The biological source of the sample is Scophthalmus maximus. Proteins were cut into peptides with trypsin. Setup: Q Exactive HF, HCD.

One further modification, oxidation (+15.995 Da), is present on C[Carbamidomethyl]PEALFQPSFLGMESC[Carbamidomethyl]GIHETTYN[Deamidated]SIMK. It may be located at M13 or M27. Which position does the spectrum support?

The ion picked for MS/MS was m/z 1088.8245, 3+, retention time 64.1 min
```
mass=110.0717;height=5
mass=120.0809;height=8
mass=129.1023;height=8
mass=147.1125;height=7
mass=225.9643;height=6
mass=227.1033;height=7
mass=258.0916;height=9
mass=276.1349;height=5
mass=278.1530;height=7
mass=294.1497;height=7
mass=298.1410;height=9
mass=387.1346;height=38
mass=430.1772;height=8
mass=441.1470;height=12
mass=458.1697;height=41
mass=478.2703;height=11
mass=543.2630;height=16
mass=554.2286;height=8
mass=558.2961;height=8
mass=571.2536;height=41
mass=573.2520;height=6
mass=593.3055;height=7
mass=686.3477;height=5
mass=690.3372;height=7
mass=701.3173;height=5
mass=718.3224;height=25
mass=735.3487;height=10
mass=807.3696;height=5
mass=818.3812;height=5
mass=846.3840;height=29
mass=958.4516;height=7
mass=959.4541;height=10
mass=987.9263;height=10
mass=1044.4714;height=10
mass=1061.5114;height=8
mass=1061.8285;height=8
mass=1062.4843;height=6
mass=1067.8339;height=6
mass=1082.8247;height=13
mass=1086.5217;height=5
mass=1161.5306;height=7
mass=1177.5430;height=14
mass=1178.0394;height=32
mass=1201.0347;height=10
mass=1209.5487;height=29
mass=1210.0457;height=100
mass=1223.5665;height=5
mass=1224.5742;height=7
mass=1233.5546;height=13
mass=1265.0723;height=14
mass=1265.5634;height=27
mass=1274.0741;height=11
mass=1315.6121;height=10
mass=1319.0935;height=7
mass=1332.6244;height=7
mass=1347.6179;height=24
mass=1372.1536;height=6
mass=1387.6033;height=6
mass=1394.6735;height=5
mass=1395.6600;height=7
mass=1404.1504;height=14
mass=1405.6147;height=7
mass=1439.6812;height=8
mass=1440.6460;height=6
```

M13, not M27, is consistent with y4 at 478.2703, y8 at 958.4516 and y10 at 1224.5742. The modification is placed on M13, which gives C[Carbamidomethyl]PEALFQPSFLGM[Oxidation]ESC[Carbamidomethyl]GIHETTYN[Deamidated]SIMK.

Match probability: 85%
Interpreted peaks: y1 = 147.1125; y2 = 278.1530; y4 = 478.2703; y5 = 593.3055; y8 = 958.4516; y10 = 1224.5742; y12 = 1394.6735; y17^2 = 987.9263; y18^2 = 1044.4714; y20^2 = 1161.5306; y21^2 = 1210.0457; y22^2 = 1274.0741; y24^2 = 1404.1504; y25^2 = 1439.6812; b2 = 258.0916; b3 = 387.1346; b4 = 458.1697; b5 = 571.2536; b6 = 718.3224; b7 = 846.3840; b10 = 1177.5430; b12 = 1347.6179; y1-H2O = 129.1023; y21-CH4SO^2 = 1178.0394; y21-H2O^2 = 1201.0347; y22-H2O^2 = 1265.0723; y22-NH3^2 = 1265.5634; y24-CH4SO^2 = 1372.1536; y24-NH3^2 = 1395.6600; a4 = 430.1772; a5 = 543.2630; precursor-H2O^3 = 1082.8247; int PE = 227.1033; int FQ = 276.1349; int PEA = 298.1410; int PEALF = 558.2961; H immonium = 110.0717; F immonium = 120.0809